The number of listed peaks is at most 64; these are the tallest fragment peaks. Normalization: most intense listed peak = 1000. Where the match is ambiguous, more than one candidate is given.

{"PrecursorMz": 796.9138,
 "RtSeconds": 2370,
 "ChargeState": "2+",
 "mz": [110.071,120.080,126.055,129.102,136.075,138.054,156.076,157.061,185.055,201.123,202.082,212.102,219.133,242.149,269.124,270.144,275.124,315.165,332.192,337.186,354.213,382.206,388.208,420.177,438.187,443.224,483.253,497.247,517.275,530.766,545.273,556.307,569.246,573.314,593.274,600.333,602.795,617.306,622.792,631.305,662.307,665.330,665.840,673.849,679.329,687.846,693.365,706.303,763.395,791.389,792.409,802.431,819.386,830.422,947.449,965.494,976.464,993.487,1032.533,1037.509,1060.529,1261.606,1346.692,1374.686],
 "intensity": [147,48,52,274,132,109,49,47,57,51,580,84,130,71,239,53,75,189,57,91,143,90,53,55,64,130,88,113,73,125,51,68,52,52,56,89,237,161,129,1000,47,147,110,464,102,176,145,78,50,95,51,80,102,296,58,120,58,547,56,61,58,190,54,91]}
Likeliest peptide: SNIQIHHYPNGIVT
Certainty: 0.99
PTMs: none
Theoretical neutral mass: 1591.8107 Da
Precursor mass error: +1.5 ppm
Share of listed intensity explained: 66%
Protein match: Transforming growth factor-beta-induced protein ig-h3 (TGFBI, Q15582)
Protein positions: 198-211
Taxon: Homo sapiens
Precursor neutral mass: 1591.813 Da
Matched peaks: 631.305 (b11^2), 202.082 (b2), 993.487 (b8), 830.422 (b7), 269.124 (PNG internal), 602.795 (b10^2), 1261.606 (b11), 315.165 (b3), 687.846 (b12^2), 110.071 (imm(H)), 693.365 (b6), 136.075 (imm(Y)), 443.224 (b4), 219.133 (y2), 622.792 (b11-17^2), 965.494 (a8), 497.247 (b8^2), 679.329 (b12-17^2), 1374.686 (b12), 382.206 (PNGI internal), 600.333 (y6), 212.102 (PN internal), 802.431 (a7), 275.124 (HH internal), 242.149 (IQ internal), 556.307 (b5), 438.187 (HHY internal), 1037.509 (y9), 976.464 (b8-17), 185.055 (b2-17), 1346.692 (a12), 388.208 (IHH internal), 201.123 (y2-18), 763.395 (y7)

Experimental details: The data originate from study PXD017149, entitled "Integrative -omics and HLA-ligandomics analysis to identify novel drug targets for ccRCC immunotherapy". The sample derives from Homo sapiens. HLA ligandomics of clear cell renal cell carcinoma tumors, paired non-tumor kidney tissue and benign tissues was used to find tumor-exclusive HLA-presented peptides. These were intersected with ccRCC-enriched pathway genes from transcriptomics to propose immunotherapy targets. Recorded for this sample: material: tumor tissue; clinical group: clear cell renal cell carcinoma; extract: HLA class II peptides (Tü39 and L243 immunoprecipitation). Keep in mind that nobody digested this sample with a protease before measuring it. The spectra come from LTQ Orbitrap, and fragmentation was by HCD.